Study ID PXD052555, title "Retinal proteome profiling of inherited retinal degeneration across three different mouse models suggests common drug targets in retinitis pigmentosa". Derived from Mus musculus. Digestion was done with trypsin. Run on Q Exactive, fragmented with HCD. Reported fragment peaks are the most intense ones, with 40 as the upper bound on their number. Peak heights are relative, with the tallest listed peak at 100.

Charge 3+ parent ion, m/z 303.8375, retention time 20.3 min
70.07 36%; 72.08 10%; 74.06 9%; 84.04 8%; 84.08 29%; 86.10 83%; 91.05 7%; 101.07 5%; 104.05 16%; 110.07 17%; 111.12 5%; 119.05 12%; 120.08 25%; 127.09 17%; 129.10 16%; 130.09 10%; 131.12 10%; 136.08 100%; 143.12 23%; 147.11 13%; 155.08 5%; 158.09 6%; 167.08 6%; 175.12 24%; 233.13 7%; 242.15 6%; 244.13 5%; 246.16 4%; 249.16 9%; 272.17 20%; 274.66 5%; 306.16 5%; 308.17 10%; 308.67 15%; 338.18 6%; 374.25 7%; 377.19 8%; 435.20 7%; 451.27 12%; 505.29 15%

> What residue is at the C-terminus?
Lysine, symbol K.

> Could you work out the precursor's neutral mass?
908.491 Da, found by subtracting 1.00728 from the m/z and multiplying the difference by 3.

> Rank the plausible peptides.
1) YLQMARK: 85%

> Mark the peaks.
136.08 = imm(Y) | 86.10 = imm(L/I) | 84.08 = imm(K-NH3) | 129.10 = y1-H2O | 104.05 = imm(M) | 308.67 = y5-NH3^2 | 505.29 = y4 | 147.11 = y1 | 130.09 = y1-NH3 | 249.16 = a2 | 74.06 = y1^2 | 84.04 = imm(Q-NH3) | 374.25 = y3 | 242.15 = internal LQ | 101.07 = imm(Q)